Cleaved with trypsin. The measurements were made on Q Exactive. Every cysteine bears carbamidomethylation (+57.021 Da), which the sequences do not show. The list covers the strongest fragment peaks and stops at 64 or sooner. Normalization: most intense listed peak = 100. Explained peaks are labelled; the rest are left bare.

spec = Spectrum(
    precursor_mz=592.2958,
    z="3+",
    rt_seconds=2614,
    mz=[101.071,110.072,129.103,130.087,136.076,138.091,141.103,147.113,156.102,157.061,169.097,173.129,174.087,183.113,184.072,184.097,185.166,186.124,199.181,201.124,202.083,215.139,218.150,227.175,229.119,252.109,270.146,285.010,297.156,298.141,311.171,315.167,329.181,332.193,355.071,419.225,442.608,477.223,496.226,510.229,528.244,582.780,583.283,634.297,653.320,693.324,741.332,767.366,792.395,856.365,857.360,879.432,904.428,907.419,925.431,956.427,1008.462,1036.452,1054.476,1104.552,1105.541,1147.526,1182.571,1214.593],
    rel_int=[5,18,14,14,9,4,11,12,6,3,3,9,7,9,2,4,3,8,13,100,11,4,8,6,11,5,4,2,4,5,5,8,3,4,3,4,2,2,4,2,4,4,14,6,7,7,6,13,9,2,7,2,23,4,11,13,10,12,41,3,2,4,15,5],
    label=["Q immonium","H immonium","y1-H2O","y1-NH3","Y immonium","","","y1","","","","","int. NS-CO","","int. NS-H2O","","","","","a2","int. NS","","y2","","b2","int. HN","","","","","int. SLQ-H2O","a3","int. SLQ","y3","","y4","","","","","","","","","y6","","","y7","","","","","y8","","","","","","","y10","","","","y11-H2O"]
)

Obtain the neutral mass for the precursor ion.
1773.866 Da, i.e. (m/z − 1.00728) × 3.

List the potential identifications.
1. DLNSLQSIHNAYSNAK: confident

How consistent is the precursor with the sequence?
Referenced to the computed m/z of 592.2955, the error is +0.6 ppm.

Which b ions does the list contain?
b2.

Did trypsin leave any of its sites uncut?
No, none.

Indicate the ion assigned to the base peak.
The ion a2 gives the peak at m/z 201.124; it corresponds to the first 2 residues (DL), charge 1+, minus CO.